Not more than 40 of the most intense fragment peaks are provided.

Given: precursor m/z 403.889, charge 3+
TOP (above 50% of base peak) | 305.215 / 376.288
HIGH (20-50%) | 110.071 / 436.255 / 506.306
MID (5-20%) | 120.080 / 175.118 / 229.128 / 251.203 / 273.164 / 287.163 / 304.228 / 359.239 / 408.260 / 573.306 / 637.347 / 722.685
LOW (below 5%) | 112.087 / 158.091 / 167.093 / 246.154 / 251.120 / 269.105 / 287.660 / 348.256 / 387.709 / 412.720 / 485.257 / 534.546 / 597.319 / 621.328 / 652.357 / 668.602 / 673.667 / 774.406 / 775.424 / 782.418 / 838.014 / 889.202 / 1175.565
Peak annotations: 175.12: y1 | 246.15: y2 | 359.24: y3 | 506.31: y4 | 637.35: y5 | 774.41: y6 | 387.71: y6^2 | 436.26: b1 | 573.31: b2 | 287.16: b2^2 | 158.09: y1-NH3 | 229.13: y2-NH3 | 408.26: a1 | 269.11: HM internal | 110.07: imm. H | 112.09: imm. R-NH3 | 120.08: imm. F | 305.22: cleaved tag
Peptide call: (+304.21)-MHMFIAR
Match confidence: 99%
Modified residues: a TMTpro tag on the N-terminus
Monoisotopic mass: 1208.6483 Da
Order not fixed by the main ion series: none

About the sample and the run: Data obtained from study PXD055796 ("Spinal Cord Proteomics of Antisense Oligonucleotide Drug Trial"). Sample organism: Homo sapiens. Recorded for this sample: run type: fraction series; material: spinal cord tissue; extract: high-pH reversed-phase peptide fraction; fraction: 25. The proteins were cleaved with trypsin. The measurements used Orbitrap Astral as the mass spectrometer and HCD for fragmentation.